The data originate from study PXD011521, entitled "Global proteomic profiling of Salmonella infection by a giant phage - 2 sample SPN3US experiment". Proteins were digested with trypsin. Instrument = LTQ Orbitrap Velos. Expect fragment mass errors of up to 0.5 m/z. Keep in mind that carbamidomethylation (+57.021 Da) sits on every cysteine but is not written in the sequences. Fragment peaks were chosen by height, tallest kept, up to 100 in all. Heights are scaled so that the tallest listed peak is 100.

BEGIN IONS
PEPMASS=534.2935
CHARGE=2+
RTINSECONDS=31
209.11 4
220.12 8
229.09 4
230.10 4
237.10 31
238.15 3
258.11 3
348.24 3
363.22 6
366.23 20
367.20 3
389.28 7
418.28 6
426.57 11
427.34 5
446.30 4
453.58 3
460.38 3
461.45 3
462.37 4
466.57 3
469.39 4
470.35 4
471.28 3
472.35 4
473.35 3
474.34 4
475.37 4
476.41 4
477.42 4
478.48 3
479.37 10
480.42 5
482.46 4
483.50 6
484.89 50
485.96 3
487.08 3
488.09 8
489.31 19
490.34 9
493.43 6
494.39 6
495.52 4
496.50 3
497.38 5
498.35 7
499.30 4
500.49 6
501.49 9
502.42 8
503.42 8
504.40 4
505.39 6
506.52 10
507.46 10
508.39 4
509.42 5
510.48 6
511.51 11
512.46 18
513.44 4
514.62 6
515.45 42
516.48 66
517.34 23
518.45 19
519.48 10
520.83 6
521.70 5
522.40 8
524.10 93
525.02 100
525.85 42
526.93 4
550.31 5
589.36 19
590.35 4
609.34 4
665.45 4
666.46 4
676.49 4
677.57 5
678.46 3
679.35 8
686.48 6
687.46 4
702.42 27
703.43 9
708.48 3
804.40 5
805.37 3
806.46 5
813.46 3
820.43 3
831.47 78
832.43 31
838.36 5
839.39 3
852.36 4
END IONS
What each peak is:
  389.28 y3
  589.36 y5
  702.42 y6
  831.47 y7
  484.89 y8^2+
  237.10 b2
  366.23 b3
  479.37 b4
  550.31 b5
  679.35 b6
  813.46 y7-H2O
  348.24 b3-H2O
  525.02 prec-H2O^2+
  367.20 b3 13C
  590.35 y5 13C
  703.43 y6 13C
  832.43 y7 13C
Putative peptide: VHELAETLR - very strong
Modified residues: none; Theoretical neutral mass: 1066.5771 Da; Precursor mass error: -4.4 ppm; Residues the ladder does not order: T7-R9